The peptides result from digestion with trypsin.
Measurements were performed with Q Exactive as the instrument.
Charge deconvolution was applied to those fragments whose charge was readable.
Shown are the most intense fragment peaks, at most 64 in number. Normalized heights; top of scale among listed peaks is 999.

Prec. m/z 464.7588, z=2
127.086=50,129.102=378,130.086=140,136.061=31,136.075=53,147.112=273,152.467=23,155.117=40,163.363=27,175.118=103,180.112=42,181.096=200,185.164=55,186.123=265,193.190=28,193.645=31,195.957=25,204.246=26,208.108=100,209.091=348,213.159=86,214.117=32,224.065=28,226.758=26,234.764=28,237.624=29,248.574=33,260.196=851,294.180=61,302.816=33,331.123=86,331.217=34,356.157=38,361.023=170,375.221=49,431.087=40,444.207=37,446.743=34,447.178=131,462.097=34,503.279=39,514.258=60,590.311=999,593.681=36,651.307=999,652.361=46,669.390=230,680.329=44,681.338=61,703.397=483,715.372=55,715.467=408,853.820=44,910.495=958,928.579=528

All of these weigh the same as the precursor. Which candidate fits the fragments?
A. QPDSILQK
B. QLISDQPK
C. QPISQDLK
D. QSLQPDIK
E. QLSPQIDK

Choice C, QPISQDLK. Matched b and y ion counts: 2 for A, 1 for B, 6 for C, 3 for D and 3 for E.

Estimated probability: 0.99
Fragment assignments:
129.102: y1-H2O
130.086: y1-NH3
147.112: y1
208.108: b2-H2O
209.091: b2-NH3
260.196: y2
331.123: internal SQD
375.221: y3
444.207: internal ISQD
503.279: y4
590.311: y5
651.307: b6-H2O
703.397: y6